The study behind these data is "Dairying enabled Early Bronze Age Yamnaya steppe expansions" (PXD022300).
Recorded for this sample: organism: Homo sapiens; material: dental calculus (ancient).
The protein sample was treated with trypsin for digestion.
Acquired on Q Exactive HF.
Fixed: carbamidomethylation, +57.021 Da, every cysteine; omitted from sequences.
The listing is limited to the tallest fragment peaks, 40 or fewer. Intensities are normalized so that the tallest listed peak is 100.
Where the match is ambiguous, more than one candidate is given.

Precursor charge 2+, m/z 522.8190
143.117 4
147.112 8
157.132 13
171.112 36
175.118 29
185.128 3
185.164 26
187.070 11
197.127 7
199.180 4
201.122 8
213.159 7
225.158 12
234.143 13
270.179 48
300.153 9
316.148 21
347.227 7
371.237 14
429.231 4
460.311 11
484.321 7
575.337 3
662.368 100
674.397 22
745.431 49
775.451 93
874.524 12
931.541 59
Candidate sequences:
#1 LGVISN(+0.98)LLSK 0.99
Calculated monoisotopic mass: 1043.6227 Da | Backbone bonds with an ion: 9 of 9 | Measured neutral mass: 1043.623 Da | Order not shown by the fragments: none
Annotation:
a2+	143.12
y1+	147.11
b2+	171.11
internal VI-CO	185.16
internal IS	201.12
internal VI	213.16
y2+	234.14
b3+	270.18
internal ISN(+0.98)	316.15
y3+	347.23
internal ISN(+0.98)L	429.23
y4+	460.31
y5+	575.34
y6+	662.37
y7+	775.45
y8+	874.52
y9+	931.54